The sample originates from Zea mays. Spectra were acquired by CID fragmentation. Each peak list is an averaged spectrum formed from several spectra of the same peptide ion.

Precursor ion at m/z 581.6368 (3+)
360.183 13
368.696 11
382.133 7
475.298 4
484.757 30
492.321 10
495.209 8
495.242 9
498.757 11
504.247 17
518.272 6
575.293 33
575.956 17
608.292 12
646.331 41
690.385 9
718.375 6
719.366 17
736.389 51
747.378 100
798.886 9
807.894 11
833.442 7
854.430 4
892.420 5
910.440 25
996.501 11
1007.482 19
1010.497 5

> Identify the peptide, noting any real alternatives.
KLLHEDPYTAGEIEK
Confidence in the match: firm
Runners-up: n/a

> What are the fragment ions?
b6-NH3++ (360.18), b6++ (368.70), HED internal (382.13), b4-NH3 (475.30), b4 (492.32), LHED internal (495.21), y9-H2O++ (495.24), b8++ (498.76), y9++ (504.25), y4 (518.27), y5 (575.29), prec-NH3+++ (575.96), y6 (646.33), b6-H2O (718.38), b6-NH3 (719.37), b6 (736.39), y7 (747.38), b14++ (798.89), y14++ (807.89), b7 (833.44), y8-H2O (892.42), y8 (910.44), b8 (996.50), y9 (1007.48)

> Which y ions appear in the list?
y4, y5, y6, y7, y8, y9 and y14.

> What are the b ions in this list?
b4, b6, b7, b8 and b14.

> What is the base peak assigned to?
Peak m/z 747.378 -> y7: the last 7 residues (TAGEIEK), charge 1+.

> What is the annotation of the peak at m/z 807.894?
m/z 807.894 is y14++: the last 14 residues (LLHEDPYTAGEIEK), charge 2+.